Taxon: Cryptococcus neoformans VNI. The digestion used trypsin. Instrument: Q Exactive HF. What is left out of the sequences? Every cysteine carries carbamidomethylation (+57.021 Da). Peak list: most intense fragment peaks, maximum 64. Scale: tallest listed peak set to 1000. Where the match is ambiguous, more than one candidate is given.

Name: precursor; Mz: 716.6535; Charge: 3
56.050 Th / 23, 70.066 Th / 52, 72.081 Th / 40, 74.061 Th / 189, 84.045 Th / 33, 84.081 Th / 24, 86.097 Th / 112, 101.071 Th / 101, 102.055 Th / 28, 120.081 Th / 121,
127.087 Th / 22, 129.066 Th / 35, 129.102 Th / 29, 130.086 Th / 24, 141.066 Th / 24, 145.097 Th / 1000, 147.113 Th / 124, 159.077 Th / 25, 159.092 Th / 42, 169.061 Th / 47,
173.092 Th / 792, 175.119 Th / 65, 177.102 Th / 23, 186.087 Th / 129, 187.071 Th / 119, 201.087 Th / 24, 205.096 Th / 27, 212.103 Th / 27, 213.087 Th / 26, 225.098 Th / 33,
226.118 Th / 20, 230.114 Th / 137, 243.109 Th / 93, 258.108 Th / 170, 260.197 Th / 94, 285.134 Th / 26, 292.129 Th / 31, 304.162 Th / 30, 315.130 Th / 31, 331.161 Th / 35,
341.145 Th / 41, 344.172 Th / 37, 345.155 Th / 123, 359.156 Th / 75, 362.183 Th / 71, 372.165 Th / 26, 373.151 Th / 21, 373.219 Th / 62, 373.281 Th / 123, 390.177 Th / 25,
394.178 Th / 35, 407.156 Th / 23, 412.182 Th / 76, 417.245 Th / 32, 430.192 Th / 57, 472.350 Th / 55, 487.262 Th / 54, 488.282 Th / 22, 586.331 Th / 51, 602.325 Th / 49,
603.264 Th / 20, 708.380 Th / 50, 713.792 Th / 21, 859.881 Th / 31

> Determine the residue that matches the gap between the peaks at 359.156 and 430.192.
The spacing of 71.036 matches alanine (A), whose residue mass is 71.037.

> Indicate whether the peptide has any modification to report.
No, none to report.

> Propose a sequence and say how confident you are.
1. TAGEAPDFHSTDMWNAIER - very strong, 99%

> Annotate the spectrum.
Imm-P = 70.07 | a1+ = 74.06 | Imm-E-H2O = 84.05 | Imm-L/I = 86.10 | internal AG-CO = 101.07 | Imm-E = 102.06 | Imm-F = 120.08 | internal AG = 129.07 | a2+ = 145.10 | internal GE-CO = 159.08 | Imm-W = 159.09 | internal GE-H2O = 169.06 | b2+ = 173.09 | y1+ = 175.12 | internal GE = 187.07 | internal EA = 201.09 | b3-H2O+ = 212.10 | internal PD = 213.09 | internal HS = 225.10 | b3+ = 230.11 | internal AGE = 258.11 | internal FH = 285.13 | y2+ = 304.16 | a4+ = 331.16 | b4-H2O+ = 341.15 | b4+ = 359.16 | internal FHS = 372.17 | b5-H2O+ = 412.18 | y3+ = 417.25 | b5+ = 430.19 | y4+ = 488.28 | y5+ = 602.33 | y10-NH3++ = 603.26 | y14++ = 859.88
Further peaks fit a co-eluting peptide: ANGFSEDQIVLLK, charge 2, m/z 717.39; its peaks: y1+ = 147.11 | b2+ = 186.09 | b3+ = 243.11 | y2+ = 260.20 | y3+ = 373.28 | b4+ = 390.18 | y4+ = 472.35